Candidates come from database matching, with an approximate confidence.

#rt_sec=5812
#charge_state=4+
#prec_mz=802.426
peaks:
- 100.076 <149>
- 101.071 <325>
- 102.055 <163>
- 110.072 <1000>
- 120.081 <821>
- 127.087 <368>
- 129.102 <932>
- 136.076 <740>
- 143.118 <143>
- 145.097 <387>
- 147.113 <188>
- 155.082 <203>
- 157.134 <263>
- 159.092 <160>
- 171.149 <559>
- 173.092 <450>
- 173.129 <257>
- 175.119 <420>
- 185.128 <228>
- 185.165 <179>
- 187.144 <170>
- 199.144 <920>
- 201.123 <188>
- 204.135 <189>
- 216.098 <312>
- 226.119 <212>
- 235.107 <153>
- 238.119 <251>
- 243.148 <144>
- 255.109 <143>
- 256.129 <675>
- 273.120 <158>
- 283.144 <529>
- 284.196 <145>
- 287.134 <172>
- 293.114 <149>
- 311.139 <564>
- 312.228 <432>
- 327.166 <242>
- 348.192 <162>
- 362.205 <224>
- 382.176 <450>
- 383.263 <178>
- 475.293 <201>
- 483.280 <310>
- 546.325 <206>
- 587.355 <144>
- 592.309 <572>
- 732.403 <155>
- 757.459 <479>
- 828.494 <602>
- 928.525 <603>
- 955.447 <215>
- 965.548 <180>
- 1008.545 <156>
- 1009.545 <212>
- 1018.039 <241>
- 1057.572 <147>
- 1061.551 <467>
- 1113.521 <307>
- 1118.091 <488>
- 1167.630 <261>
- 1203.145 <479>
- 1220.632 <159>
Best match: [+43.0058]-ATTASQAKAVLSAEQLRDEEVHAGLGELLR, 80%; alternatively ATTASQAK[+43.0058]AVLSAEQLRDEEVHAGLGELLR, 10%
The site of the modification is ambiguous.
Source protein: Serpin H1 (SERPINH1, P50454) | Neutral mass: 3205.675 Da
Labelled peaks for the first candidate:
175.119  y1
587.355  y5
757.459  y7
828.494  y8
965.548  y9
483.280  y9++
1018.039  y18++
1061.551  y19++
1118.091  y20++
1167.630  y21++
1203.145  y22++
216.098  b2
284.196  internal-AVL
287.134  internal-ASQ
101.071  Q immonium
102.055  E immonium
110.072  H immonium

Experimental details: Source organism: Homo sapiens. For digestion, trypsin was used. Fragmentation mode: HCD.